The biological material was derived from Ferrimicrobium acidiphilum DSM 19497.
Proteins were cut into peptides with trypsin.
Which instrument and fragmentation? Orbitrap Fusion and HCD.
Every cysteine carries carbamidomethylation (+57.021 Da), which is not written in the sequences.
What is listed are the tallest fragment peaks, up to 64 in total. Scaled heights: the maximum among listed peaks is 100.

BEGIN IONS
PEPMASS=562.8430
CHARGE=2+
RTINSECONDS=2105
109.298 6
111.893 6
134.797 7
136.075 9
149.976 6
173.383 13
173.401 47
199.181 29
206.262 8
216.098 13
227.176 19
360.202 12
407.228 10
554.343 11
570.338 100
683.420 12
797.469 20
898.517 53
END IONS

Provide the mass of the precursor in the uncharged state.
Multiplying (m/z − 1.00728) by 2 gives a neutral mass of 1123.671 Da.

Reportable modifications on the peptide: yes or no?
Modifications to report: none.

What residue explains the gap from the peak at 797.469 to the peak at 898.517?
The step is 101.048; threonine (T) has residue mass 101.048 and matches it.

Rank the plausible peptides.
- LLTNLPIGQR: 99%

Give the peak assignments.
360.202: y3 | 570.338: y5 | 683.420: y6 | 797.469: y7 | 898.517: y8 | 227.176: b2 | 199.181: a2 | 216.098: int. TN

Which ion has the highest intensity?
Assignment for m/z 570.338: y5, i.e. the last 5 residues (PIGQR), charge 1+.